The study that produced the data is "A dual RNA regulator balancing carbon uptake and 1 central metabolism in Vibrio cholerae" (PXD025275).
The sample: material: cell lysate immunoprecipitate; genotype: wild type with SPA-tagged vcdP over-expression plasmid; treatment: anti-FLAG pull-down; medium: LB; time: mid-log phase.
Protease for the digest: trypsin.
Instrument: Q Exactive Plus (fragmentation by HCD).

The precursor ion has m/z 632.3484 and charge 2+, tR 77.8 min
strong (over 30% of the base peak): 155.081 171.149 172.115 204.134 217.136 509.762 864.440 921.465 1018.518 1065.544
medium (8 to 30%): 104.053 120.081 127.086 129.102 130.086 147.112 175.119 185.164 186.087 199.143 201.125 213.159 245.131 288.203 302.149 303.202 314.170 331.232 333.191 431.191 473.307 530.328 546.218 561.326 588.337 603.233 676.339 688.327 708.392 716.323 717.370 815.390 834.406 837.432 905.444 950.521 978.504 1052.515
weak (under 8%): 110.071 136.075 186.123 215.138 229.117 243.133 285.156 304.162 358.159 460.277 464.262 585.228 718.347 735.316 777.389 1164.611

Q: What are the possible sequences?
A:
1. VVDLEFTELAK - 99%

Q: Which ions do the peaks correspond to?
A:
a(2): 171.15
y(9): 1065.54
y(1)-H2O: 129.10
b(3): 314.17
imm. F: 120.08
y(7): 837.43
b(2): 199.14
y(6): 708.39
y(1): 147.11
y(8): 950.52
y(1)-NH3: 130.09
y(2)-NH3: 201.13
y(3): 331.23
y(5): 561.33
y(10): 1164.61
int. DLE: 358.16
y(4): 460.28

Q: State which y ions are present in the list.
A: y1, y3, y4, y5, y6, y7, y8, y9 and y10.